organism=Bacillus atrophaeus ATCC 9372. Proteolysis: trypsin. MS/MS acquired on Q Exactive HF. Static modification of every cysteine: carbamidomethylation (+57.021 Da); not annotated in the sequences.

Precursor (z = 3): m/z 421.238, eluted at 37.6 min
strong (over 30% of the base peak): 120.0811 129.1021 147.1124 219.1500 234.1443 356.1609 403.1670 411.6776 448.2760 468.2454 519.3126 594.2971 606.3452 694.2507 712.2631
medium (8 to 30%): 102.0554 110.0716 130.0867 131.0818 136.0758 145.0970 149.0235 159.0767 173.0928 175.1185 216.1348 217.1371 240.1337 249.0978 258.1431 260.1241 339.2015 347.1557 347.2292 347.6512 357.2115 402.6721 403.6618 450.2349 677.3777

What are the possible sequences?
EKVEVASATLSK
Confidence: very strong

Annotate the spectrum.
{"a1": 102.06, "y1-H2O": 129.10, "y1-NH3": 130.09, "y1": 147.11, "y2-H2O": 216.13, "y2": 234.14, "b2-H2O": 240.13, "b2": 258.14, "SAT internal": 260.12, "y3": 347.23, "b3": 357.21, "y4": 448.28, "b4-H2O": 468.25, "y5": 519.31, "y6": 606.35, "y7": 677.38}

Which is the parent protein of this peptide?
Phage protein (BATR1942_03660, A0ABN3ZBW3), residues 4 to 15.

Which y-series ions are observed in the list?
y1, y2, y3, y4, y5, y6 and y7.